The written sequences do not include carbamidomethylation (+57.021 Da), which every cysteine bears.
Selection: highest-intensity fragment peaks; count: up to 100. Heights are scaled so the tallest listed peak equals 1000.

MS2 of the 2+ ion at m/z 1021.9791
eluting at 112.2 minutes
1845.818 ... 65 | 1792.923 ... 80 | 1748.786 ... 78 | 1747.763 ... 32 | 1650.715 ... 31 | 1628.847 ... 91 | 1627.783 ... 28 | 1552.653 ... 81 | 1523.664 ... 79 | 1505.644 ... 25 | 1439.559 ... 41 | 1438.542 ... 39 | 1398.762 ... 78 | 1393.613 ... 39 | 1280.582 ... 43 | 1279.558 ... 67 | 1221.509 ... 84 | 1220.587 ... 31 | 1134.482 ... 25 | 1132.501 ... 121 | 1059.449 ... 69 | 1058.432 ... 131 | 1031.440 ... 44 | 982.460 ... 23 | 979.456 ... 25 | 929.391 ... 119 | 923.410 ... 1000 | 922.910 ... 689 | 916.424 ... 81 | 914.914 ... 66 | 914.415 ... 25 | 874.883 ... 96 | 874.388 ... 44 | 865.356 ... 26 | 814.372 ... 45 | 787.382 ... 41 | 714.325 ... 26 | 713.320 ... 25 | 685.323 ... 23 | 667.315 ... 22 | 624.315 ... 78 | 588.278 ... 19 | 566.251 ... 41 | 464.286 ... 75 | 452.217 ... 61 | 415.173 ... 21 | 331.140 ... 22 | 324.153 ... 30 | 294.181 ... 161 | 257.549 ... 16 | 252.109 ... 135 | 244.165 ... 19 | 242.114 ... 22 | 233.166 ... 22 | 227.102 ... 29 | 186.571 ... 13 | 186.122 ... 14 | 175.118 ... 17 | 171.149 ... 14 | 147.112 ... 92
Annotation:
- 147.112: y(1) +K
- 294.181: y(2) +F
- 464.286: y(4) +GL
- 624.315: y(5) +C
- 787.382: y(6) +Y
- 916.424: y(7) +E
- 1031.440: y(8) +D
- 1132.501: y(9) +T
- 1279.558: y(10) +F
- 1393.613: y(11) +N
- 1650.715: y(13) +EQ
- 1747.763: y(14) +P
- 874.388: y(14)^2+
- 922.910: y(15)^2+ +P
- 171.149: a(2)
- 324.153: PPE internal
- 452.217: PPEQ internal
- 713.320: PPEQNF internal
- 923.410: y(15)^2+ isotope
Interpretation: VVPPEQNFTDEYCGLFK [almost certain]
Modifications: only the fixed ones
Calculated monoisotopic mass: 2041.9455 Da
From protein: CAPNN (MEDL_14116, A0A8S3QR75)
Precursor neutral mass: 2041.944 Da
Residues whose order the peaks leave open: E5-Q6, G14-L15

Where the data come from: This sample is of Mytilus edulis origin. Experimental condition: material: digestive gland mitochondria; extract: phosphoprotein enrichment; treatment: hypoxia-reoxygenation (10 min anoxia, 15 min reoxygenation). Proteins were subjected to digestion with trypsin. The peptides were measured on Q Exactive.